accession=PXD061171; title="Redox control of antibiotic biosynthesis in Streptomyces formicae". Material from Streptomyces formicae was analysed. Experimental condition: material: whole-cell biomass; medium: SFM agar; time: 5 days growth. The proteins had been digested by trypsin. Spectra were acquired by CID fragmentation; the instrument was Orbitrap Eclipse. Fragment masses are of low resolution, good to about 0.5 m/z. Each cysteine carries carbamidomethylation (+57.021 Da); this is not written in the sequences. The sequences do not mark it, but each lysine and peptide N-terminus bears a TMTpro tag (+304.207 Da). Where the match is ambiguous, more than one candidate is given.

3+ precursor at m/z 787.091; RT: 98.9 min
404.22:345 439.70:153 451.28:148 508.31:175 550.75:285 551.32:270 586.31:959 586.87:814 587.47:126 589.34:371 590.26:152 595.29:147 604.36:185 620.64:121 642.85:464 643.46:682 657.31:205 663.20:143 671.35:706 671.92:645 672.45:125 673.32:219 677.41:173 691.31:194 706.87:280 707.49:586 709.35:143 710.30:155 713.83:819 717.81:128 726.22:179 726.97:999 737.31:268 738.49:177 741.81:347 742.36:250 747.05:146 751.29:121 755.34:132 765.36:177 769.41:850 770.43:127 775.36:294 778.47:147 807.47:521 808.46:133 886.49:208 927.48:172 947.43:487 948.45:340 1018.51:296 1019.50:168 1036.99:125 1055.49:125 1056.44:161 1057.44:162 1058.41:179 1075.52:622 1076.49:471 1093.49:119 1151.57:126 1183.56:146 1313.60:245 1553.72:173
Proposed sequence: DALSPGALAALGADGWSDVLR (confidence 90%)
Modified residues: only the fixed ones
Formula: C98[13C]7H168N26[15N]2O33
Matched intensity: 33%
Backbone bonds with an ion: 8 of 20
Organism: Streptomyces formicae
Measured neutral mass: 2358.251 Da
Peak annotations: 586.31 = b10^2 or b3-H2O, 589.34 = y5, 590.26 = y5 isotope, 595.29 = y11^2, 604.36 = b3, 642.85 = b11^2, 671.35 = b12^2, 673.32 = b4-H2O, 691.31 = b4, 706.87 = b13^2, 775.36 = y6, 947.43 = y8, 948.45 = y8 isotope, 1018.51 = y9, 1019.50 = y9 isotope, 1075.52 = y10, 1076.49 = y10 isotope